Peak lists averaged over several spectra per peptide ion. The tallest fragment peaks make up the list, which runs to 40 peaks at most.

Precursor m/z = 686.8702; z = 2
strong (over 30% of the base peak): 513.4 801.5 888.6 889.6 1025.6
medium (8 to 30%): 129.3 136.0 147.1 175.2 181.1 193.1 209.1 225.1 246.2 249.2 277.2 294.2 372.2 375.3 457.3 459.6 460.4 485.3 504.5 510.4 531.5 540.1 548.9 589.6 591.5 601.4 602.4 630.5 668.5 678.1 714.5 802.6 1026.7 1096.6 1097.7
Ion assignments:
ion	m/z
y1	175.2
y5	601.4
y6	714.5
y7	801.5
y8	888.6
y9	1025.6
y9^2	513.4
y10	1096.6
y10^2	548.9
y11^2	630.5
b2	277.2
b4	485.3
y9-H2O^2	504.5
a2	249.2
a4	457.3
parent-H2O^2	678.1
y5+i	602.4
y7+i	802.6
y8+i	889.6
y9+i	1026.7
y10+i	1097.7
Proposed sequence: IYAHSSIGQLQR (confidence 0.99)
Calculated monoisotopic mass: 1371.7259 Da; Bonds covered: 8 of 11; Order not shown by the fragments: G8-Q11

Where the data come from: The sample was sourced from Zea mays. Fragmentation was done with HCD. Fragment tolerance: 0.5 m/z.